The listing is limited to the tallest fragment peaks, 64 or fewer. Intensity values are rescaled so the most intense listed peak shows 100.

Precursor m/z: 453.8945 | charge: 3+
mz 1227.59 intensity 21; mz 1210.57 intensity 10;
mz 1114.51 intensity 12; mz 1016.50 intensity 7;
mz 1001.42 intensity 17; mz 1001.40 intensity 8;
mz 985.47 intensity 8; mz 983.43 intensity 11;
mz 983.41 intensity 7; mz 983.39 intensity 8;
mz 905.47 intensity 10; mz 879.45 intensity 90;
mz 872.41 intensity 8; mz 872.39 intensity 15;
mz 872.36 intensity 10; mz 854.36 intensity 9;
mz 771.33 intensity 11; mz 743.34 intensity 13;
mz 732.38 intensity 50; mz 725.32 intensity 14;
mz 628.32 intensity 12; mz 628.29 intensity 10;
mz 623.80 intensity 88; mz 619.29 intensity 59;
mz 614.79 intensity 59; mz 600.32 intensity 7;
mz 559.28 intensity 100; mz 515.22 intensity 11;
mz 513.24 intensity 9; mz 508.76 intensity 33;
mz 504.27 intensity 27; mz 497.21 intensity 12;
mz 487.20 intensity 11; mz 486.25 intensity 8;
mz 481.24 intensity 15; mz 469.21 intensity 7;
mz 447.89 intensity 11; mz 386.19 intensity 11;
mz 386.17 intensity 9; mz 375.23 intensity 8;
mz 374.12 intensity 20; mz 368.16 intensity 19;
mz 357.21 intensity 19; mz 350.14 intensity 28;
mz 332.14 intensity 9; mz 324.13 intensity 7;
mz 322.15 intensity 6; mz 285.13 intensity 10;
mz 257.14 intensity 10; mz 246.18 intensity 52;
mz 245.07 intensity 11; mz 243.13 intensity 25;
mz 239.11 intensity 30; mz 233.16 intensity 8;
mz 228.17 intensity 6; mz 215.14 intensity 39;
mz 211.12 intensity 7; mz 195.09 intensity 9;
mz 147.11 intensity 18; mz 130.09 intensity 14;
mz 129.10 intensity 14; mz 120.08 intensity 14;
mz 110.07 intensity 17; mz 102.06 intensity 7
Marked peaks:
m/z 147.11: y1 +K
m/z 246.18: y2 +V
m/z 375.23: y3 +E
m/z 504.27: y4 +E
m/z 619.29: y5 +D
m/z 732.38: y6 +L
m/z 879.45: y7 +F
m/z 1016.50: y8 +H
m/z 508.76: y8++
m/z 559.28: y9++ +T
m/z 623.80: y10++ +E
m/z 243.13: b2 +LE
m/z 481.24: b4 +TH
m/z 628.32: b5 +F
m/z 985.47: b8 +LDE
m/z 1114.51: b9 +E
m/z 129.10: y1-H2O
m/z 130.09: y1-NH3
m/z 228.17: y2-H2O
m/z 357.21: y3-H2O
m/z 486.25: y4-H2O
m/z 614.79: y10-H2O++
m/z 215.14: a2
m/z 447.89: precursor-H2O+++
m/z 211.12: int TH-CO
m/z 239.11: int TH
m/z 245.07: int DE
m/z 285.13: int HF
m/z 374.12: int DEE
m/z 487.20: int LDEE
m/z 513.24: int HFLD
m/z 515.22: int ETHF
m/z 110.07: H immonium
m/z 120.08: F immonium
Leading candidate: LETHFLDEEVK 99%
Monoisotopic mass: 1358.6718 Da | Error: -7.4 ppm | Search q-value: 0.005 | Species: Homo sapiens | Measured neutral mass: 1358.662 Da | Order not fixed by the main ion series: none

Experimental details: The biological material was derived from Homo sapiens. Experimental condition: run type: fraction series; strain: IHW09004; material: HLA-homozygous B lymphoblastoid cells; medium: RPMI with 15% fetal bovine serum and sodium pyruvate; extract: HLA-DQ-bound peptides (SPVL3 antibody affinity eluate); fraction: RP-HPLC fraction 20. Digestion enzyme: none used. The data come from TripleTOF 5600.